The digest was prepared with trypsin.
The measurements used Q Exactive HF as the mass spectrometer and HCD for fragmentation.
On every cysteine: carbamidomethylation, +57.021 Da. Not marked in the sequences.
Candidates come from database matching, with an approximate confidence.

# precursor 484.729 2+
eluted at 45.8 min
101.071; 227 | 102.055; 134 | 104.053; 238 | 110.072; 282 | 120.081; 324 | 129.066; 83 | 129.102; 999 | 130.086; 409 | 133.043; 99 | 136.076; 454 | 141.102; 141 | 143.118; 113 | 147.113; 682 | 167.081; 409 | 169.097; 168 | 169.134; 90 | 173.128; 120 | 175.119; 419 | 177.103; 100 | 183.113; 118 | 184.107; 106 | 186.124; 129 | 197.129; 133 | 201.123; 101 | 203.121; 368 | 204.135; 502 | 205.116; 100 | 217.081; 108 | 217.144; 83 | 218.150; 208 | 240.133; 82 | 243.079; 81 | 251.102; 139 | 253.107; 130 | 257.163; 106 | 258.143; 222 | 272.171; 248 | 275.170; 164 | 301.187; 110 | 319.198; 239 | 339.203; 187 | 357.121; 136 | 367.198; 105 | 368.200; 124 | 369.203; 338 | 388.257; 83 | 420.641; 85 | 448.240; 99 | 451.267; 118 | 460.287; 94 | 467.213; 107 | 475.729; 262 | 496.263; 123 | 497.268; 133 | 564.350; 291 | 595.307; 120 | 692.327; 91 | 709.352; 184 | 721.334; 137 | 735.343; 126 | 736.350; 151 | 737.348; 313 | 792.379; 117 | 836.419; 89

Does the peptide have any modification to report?
No modification to report.

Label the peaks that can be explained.
y1 +K = 147.113, y2 +A = 218.150, y3 +T = 319.198, y4 +E = 448.240, y5 +F = 595.307, y6 +N = 709.352, y1-H2O = 129.102, y1-NH3 = 130.086, y2-NH3 = 201.123, y3-H2O = 301.187, y6-NH3 = 692.327, b2-NH3 = 243.079, b3-NH3 = 357.121, a1 = 101.071, imm E = 102.055, imm M = 104.053, imm F = 120.081

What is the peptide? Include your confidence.
QMNFETAK (prob. 99%)